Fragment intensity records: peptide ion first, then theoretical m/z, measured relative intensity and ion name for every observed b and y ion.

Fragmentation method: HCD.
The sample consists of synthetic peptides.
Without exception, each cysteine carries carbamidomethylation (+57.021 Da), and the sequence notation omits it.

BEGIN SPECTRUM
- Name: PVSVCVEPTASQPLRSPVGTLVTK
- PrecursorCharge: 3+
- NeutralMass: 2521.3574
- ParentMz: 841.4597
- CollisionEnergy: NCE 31
m/z (Th)     rel. int.    label
======================================
147.113      13           y1+
197.128      69           b2+
248.160      44           y2+
284.160      68           b3+
347.229      18           y3+
383.229      21           b4+
460.313      6            y4+
543.260      18           b5+
561.361      2            y5+
618.382      9            y6+
634.390      4            y12++
642.328      11           b6+
698.420      2            y13++
741.936      4            y14++
771.371      11           b7+
777.454      4            y15++
814.503      5            y8+
827.978      3            y16++
876.504      100          y17++
901.535      4            y9+
941.026      55           y18++
981.509      3            b19++
990.560      33           y19++
1032.033     3            b20++
1040.508     4            b10+
1070.575     69           y20++
1088.575     3            b21++
1120.109     19           y21++
1163.625     65           y22++
1213.160     6            y23++
1267.773     10           y12+
1395.832     1            y13+
1482.864     3            y14+
1752.001     6            y17+
1881.044     1            y18+
END SPECTRUM

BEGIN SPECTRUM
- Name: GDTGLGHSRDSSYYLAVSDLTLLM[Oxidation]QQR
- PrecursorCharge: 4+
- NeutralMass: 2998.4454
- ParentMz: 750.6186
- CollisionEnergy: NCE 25
m/z (Th)     rel. int.    label
======================================
175.119      23           y1+
289.639      3            y4++
303.178      16           y2+
346.181      19           y5++
402.723      19           y6++
431.236      27           y3+
453.247      18           y7++
509.789      4            y8++
537.246      4            b15+++
560.925      9            b16+++
578.271      67           y4+
593.948      8            b17+++
622.959      5            b18+++
660.353      3            y11++
661.301      6            b19+++
667.292      9            b13++
691.356      100          y5+
698.996      5            b20+++
732.678      44           b21+++
748.824      20           b14++
804.440      44           y6+
805.366      30           b15++
840.884      82           b16++
890.418      38           b17++
905.487      43           y7+
933.935      7            b18++
991.448      64           b19++
1018.571     4            y8+
1047.990     15           b20++
1098.514     19           b21++
1133.598     4            y9+
1155.056     6            b22++
1220.630     3            y10+
END SPECTRUM

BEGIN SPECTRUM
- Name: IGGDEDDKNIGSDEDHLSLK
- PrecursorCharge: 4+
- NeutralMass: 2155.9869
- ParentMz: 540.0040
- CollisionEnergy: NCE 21
m/z (Th)     rel. int.    label
======================================
147.113      1            y1+
171.113      10           b2+
228.134      1            b3+
260.197      1            y2+
299.190      2            y5++
343.161      2            b4+
347.229      1            y3+
356.703      2            y6++
405.207      1            y11+++
415.680      1            b8++
421.224      2            y7++
443.221      1            y12+++
460.313      1            y4+
472.204      1            b5+
472.701      1            b9++
478.738      1            y8++
485.919      2            y13+++
522.254      2            y9++
524.262      16           y14+++
529.243      3            b10++
550.765      16           y10++
562.604      2            y15+++
566.568      1            b16+++
587.231      3            b6+
597.372      1            y5+
604.262      1            b17+++
605.618      3            y16+++
607.307      2            y11++
633.273      1            b18+++
643.961      2            y17+++
658.784      1            b13++
662.968      26           y18+++
664.328      3            y12++
670.968      1            b19+++
681.975      100          y19+++
702.258      1            b7+
712.399      1            y6+
728.376      1            y13++
780.818      1            b15++
785.889      1            y14++
830.353      1            b8+
843.402      1            y15++
849.348      1            b16++
907.924      1            y16++
944.396      1            b9+
949.406      1            b18++
956.468      1            y8+
1043.500     1            y9+
1100.522     1            y10+
END SPECTRUM

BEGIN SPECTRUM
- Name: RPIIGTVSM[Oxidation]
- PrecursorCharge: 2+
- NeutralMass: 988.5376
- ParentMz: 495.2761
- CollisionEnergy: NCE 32
m/z (Th)     rel. int.    label
======================================
166.053      64           y1+
253.085      100          y2+
254.161      3            b2+
269.179      1            b5++
319.703      2            b6++
352.154      4            y3+
367.245      6            b3+
369.237      1            b7++
412.753      2            b8++
453.201      1            y4+
480.329      10           b4+
510.223      1            y5+
537.351      5            b5+
623.307      1            y6+
638.398      25           b6+
737.467      50           b7+
824.499      26           b8+
END SPECTRUM